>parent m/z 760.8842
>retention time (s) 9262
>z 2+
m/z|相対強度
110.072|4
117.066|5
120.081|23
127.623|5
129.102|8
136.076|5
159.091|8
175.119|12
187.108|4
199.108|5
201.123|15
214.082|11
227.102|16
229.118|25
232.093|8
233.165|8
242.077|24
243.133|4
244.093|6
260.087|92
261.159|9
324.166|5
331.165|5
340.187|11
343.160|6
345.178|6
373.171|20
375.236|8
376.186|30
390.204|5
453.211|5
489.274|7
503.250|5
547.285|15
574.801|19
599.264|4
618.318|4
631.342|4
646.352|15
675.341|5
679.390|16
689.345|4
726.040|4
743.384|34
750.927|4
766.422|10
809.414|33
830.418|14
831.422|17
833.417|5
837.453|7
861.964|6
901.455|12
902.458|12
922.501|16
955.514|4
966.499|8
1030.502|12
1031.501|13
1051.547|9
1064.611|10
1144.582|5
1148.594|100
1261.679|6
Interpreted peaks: y1 +R 175.119, y3 +TV 375.236, y5 +GD 547.285, y6 +V 646.352, y7 +Y 809.414, y8 +I 922.501, y9 +E 1051.547, y10 +P 1148.594, y10++ 574.801, y11 +L 1261.679, y11++ 631.342, b2 +(cam)-SD 260.087, b3 +L 373.171, b5 +PE 599.264, b9 1031.501, b2-H2O 242.077, a1 117.066, a2 232.093, a3 345.178, int(PE-CO) 199.108, int(TV) 201.123, int(PE) 227.102, int(DL) 229.118, int(EI) 243.133, int(LPE) 340.187, int(PEIY) 503.250, immonium Y 136.076
Assignment: (cam)-SDLPEIYVGDTVR
Reliability: likely, 70%
Other candidates: SD(cam)LPEIYVGDTVR - long shot, 5%; another sequence or form - long shot, 25%
Neutral mass: 1519.754 Da

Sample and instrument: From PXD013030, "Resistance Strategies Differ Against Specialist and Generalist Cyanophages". The sample: organism: Synechococcus; treatment: uninfected. Protease used: trypsin. MS/MS on Q Exactive, fragmentation by HCD.